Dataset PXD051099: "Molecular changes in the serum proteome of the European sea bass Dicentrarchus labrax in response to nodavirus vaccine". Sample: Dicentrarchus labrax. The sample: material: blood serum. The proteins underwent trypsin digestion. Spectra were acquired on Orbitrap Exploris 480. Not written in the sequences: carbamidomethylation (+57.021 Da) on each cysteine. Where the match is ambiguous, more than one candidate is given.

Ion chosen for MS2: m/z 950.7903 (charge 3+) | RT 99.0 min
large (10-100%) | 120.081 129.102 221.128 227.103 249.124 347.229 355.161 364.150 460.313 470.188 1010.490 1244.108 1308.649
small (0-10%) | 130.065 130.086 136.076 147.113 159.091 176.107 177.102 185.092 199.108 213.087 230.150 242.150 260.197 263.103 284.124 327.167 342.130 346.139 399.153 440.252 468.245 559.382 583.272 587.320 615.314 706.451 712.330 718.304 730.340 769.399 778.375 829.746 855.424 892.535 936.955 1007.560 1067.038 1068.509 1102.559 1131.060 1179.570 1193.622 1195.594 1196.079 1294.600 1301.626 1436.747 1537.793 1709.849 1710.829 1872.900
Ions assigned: y1 +K (147.113), y2 +L (260.197), y3 +S (347.229), y4 +L (460.313), y5 +V (559.382), y6 +F (706.451), y7 +W (892.535), y8 +D (1007.560), y10 +GE (1193.622), y11 +N[Deamidated] (1308.649), y12 +K (1436.747), y13 +T (1537.793), y13(2+) (769.399), y15 +GD (1709.849), y15(2+) (855.424), y16 +Y (1872.900), y16(2+) (936.955), y17(2+) +F (1010.490), y18(2+) +I (1067.038), y19(2+) +A (1102.559), y20(2+) +G (1131.060), y22(2+) +PE (1244.108), y22(3+) (829.746), y23(2+) +D (1301.626), b2 +TF (249.124), b3 +D (364.150), b7 (718.304), y1-H2O (129.102), y1-NH3 (130.086), b3-H2O (346.139), a2 (221.128), internal DP-CO (185.092), internal PE-CO (199.108), internal DP (213.087), internal PE (227.103), internal TK (230.150), internal GAI (242.150), internal FD (263.103), internal PEG (284.124), internal DPE (342.130), internal PEGA (355.161), internal DPEG (399.153), internal PEGAI (468.245), internal PEGAIF (615.314), imm F (120.081), imm Y (136.076), imm W (159.091)
ID: TFDPEGAIFYGDTKN[Deamidated]GEDWFVLSLK
Probability correct: 0.99
Not ruled out: none found
PTMs: deamidation on N15 | Formula: C133H188N28O42 | Calculated monoisotopic mass: 2849.3436 Da | Error: +1.9 ppm | Matched intensity: 86% | Backbone bonds with an ion: 20 of 24 | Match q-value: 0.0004 | Order not fixed by the main ion series: T1-F2, P4-E5, G11-D12, G16-E17